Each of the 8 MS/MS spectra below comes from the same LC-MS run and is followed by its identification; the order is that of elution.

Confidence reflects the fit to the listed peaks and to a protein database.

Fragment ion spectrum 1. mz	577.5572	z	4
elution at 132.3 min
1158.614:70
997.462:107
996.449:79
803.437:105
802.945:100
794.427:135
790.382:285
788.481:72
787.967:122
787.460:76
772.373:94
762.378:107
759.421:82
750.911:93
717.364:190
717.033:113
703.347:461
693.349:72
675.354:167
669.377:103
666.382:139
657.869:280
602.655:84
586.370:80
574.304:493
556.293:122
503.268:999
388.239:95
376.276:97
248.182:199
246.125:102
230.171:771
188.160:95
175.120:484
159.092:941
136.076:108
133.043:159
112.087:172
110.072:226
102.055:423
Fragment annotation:
ion	m/z
immonium E	102.055
immonium R-NH3	112.087
immonium C(cam)	133.043
immonium W	159.092
y1	175.120
intact tag	230.171
b2	388.239
b3	503.268
b4-H2O	556.293
b4	574.304
y7^2+	586.370
y8-NH3^2+	657.869
y8^2+	666.382
y5-NH3	669.377
a5	675.354
b5	703.347
y9-NH3^2+	750.911
y9^2+	759.421
b6-H2O	772.373
b6	790.382
y10-NH3^2+	794.427
y10^2+	802.945
Sequence: [+229.1629]-GTDAESWC[+57.0215]QK[+229.1629]LNQRR, probability 0.99
Cleavages seen: 8 of 14 | Protein match: tRNA-splicing endonuclease subunit Sen54 (Tsen54, Q8C2A2) | Organism: Mus musculus | Measured neutral mass: 2306.200 Da

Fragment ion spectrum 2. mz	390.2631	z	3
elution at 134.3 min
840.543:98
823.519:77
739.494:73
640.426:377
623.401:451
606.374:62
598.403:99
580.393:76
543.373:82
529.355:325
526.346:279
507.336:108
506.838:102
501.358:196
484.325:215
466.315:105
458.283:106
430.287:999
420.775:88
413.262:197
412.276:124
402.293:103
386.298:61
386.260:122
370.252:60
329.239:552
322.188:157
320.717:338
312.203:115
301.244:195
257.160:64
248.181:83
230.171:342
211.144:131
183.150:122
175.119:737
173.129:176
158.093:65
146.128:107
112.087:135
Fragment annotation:
ion	m/z
immonium R-NH3	112.087
y1-NH3	158.093
y1	175.119
PL-CO internal	183.150
PL internal	211.144
intact tag	230.171
a1	301.244
y5-NH3^2+	312.203
y5^2+	320.717
b1	329.239
y6^2+	370.252
a2	402.293
b2-H2O	412.276
y3-NH3	413.262
y7^2+	420.775
b2	430.287
PLVR internal	466.315
a3	501.358
y4-NH3	526.346
b3	529.355
y4	543.373
y5-NH3	623.401
y5	640.426
b5	739.494
y7-NH3	823.519
y7	840.543
Sequence: [+229.1629]-VTVPLVRR, probability 0.99
Cleavages seen: 6 of 7 | Protein match: RNA-binding protein Raly (Raly, Q64012) | Organism: Mus musculus | Measured neutral mass: 1167.767 Da

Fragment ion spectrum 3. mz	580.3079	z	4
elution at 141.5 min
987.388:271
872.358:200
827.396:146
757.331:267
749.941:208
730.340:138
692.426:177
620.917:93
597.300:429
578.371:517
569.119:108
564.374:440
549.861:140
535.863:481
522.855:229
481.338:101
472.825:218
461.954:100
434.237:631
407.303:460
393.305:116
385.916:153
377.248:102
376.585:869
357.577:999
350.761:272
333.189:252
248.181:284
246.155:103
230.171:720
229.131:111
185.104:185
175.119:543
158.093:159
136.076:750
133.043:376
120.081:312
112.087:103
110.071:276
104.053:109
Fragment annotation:
ion	m/z
immonium M	104.053
immonium R-NH3	112.087
immonium C(cam)	133.043
immonium Y	136.076
y1-NH3	158.093
y1	175.119
y2-NH3	229.131
intact tag	230.171
y2	246.155
y3	333.189
b2^2+	350.761
b3^2+	407.303
y4	434.237
b4^2+	472.825
y5	597.300
y6	757.331
Sequence: [+229.1629]-K[+229.1629]LLMM[+15.9949]AGIDNC[+57.0215]YTSAR, probability 0.95
Cleavages seen: 9 of 15 | Protein match: Small ribosomal subunit protein uS5 (Rps2, Q3TL20) | Organism: Mus musculus | Measured neutral mass: 2317.202 Da

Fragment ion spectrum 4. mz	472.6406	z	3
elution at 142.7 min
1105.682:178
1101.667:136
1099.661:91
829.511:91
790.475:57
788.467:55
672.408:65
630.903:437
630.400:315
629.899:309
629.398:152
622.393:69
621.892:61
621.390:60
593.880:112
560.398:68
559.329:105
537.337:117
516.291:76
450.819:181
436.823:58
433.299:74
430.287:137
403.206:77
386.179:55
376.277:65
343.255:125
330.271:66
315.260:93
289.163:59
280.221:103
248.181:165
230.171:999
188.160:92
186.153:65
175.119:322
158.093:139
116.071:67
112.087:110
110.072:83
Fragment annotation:
ion	m/z
immonium R-NH3	112.087
y1-NH3	158.093
y1	175.119
intact tag	230.171
y3	289.163
a1	315.260
b1	343.255
y4-NH3	386.179
y4	403.206
b2	430.287
b4^2+	450.819
y5	516.291
y8^2+	537.337
Sequence: [+229.1629]-LSLK[+229.1629]LNGGR, probability 0.99
Cleavages seen: 6 of 8 | Protein match: Small nuclear ribonucleoprotein G (Snrpg, P62309) | Organism: Mus musculus | Measured neutral mass: 1414.900 Da

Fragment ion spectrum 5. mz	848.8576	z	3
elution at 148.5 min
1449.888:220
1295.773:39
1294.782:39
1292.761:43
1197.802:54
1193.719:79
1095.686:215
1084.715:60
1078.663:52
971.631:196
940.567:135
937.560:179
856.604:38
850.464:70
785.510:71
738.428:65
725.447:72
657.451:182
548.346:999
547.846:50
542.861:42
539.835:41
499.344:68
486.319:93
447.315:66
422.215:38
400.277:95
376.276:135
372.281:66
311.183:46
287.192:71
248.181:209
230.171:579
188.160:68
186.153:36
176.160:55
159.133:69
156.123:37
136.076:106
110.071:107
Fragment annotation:
ion	m/z
immonium H	110.071
intact tag	230.171
b1	287.192
PGR internal	311.183
a2	372.281
y1	376.276
b2	400.277
y2	447.315
b5^2+	486.319
b3	499.344
y9-NH3^2+	539.835
b6^2+	542.861
y9^2+	548.346
y4	657.451
b9^2+	725.447
y6	785.510
b4	856.604
b5	971.631
y9-NH3	1078.663
b6	1084.715
y9	1095.686
b7	1197.802
b9	1449.888
Sequence: [+229.1629]-GIVK[+229.1629]DIIHDPGRGAPLAK[+229.1629], probability 0.99
Cleavages seen: 12 of 17 | Measured neutral mass: 2543.551 Da

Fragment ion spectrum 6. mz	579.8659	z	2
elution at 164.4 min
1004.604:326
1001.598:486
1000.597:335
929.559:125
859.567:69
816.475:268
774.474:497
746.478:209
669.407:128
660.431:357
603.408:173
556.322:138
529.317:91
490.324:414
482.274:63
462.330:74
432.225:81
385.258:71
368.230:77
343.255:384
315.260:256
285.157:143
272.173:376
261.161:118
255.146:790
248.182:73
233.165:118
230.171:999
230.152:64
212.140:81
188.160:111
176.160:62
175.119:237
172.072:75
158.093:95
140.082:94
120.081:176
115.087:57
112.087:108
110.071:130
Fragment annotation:
ion	m/z
immonium R-NH3	112.087
immonium F	120.081
y1-NH3	158.093
GN internal	172.072
y1	175.119
intact tag	230.171
FI-CO internal	233.165
y2-NH3	255.146
FI internal	261.161
y2	272.173
IGN internal	285.157
a1	315.260
b1	343.255
y3-NH3	368.230
y3	385.258
FIGN internal	432.225
a2	462.330
y4-NH3	482.274
b2	490.324
y5	556.322
b3	603.408
b4	660.431
y6	669.407
a5	746.478
b5	774.474
y7	816.475
Sequence: [+229.1629]-LFIGNLPR, probability 0.99
Cleavages seen: 7 of 7 | Measured neutral mass: 1157.717 Da

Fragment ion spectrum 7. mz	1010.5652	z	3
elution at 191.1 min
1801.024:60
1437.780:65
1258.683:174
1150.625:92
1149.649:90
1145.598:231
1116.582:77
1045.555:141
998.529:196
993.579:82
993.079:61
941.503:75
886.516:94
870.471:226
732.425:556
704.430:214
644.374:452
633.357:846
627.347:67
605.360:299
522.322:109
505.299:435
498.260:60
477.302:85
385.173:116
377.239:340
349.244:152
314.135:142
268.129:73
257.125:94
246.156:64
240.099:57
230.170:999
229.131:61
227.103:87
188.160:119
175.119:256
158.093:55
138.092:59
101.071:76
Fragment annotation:
ion	m/z
immonium Q	101.071
y1-NH3	158.093
y1	175.119
PE internal	227.103
y2-NH3	229.131
intact tag	230.170
y2	246.156
QQ internal	257.125
PTD internal	314.135
a1	349.244
b1	377.239
PTDA internal	385.173
a2	477.302
PTDAL internal	498.260
b2	505.299
a3	605.360
y6-NH3	627.347
b3	633.357
y6	644.374
a4	704.430
b4	732.425
y8	870.471
b12^2+	886.516
y9	941.503
y17^2+	993.079
y17^2+ iso1	993.579
y10	998.529
b7	1045.555
b8	1116.582
y11	1145.598
y20^2+	1149.649
y12	1258.683
y15	1801.024
Sequence: [+229.1629]-FQQVPTDALANK[+229.1629]LFGAPEPSTIAR, probability 0.99
Cleavages seen: 15 of 23 | Protein match: La-related protein 1 (Larp1, Q6ZQ58) | Organism: Mus musculus | Measured neutral mass: 3028.674 Da

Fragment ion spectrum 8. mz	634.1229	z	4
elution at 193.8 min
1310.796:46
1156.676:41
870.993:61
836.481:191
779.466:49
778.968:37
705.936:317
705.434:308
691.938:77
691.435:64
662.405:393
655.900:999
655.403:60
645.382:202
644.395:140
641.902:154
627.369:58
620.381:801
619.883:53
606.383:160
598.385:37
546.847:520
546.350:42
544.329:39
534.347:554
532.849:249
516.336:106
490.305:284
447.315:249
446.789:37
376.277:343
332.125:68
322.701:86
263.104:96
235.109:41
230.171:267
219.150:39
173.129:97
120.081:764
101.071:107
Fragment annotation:
ion	m/z
immonium Q	101.071
immonium F	120.081
intact tag	230.171
FD-CO internal	235.109
FD internal	263.104
y4-H2O^2+	322.701
y1	376.277
b4^2+	446.789
y2	447.315
b5^2+	490.305
y3-H2O	516.336
y3	534.347
b6^2+	546.847
b7^2+	620.381
y4-H2O	644.395
y4-NH3	645.382
b8^2+	655.900
y4	662.405
b9^2+	705.434
b9^2+ iso1	705.936
b10^2+	778.968
b10^2+ iso1	779.466
b11^2+	836.481
b12-H2O^2+	870.993
b8	1310.796
Sequence: [+229.1629]-TFK[+229.1629]GSIFAVFDSIQSAK[+229.1629], probability 0.99
Cleavages seen: 12 of 16 | Protein match: Lupus La protein homolog (Ssb, P32067) | Organism: Mus musculus | Measured neutral mass: 2532.462 Da

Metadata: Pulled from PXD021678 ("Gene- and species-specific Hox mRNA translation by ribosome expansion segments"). The sample was prepared from Mus musculus. Sample details: strain: C3H/10T1/2; material: cell lysate; extract: 4xS1m aptamer RNA pulldown, RNase A eluate. The proteins underwent trypsin digestion. Data were collected with HCD fragmentation on LTQ Orbitrap Elite.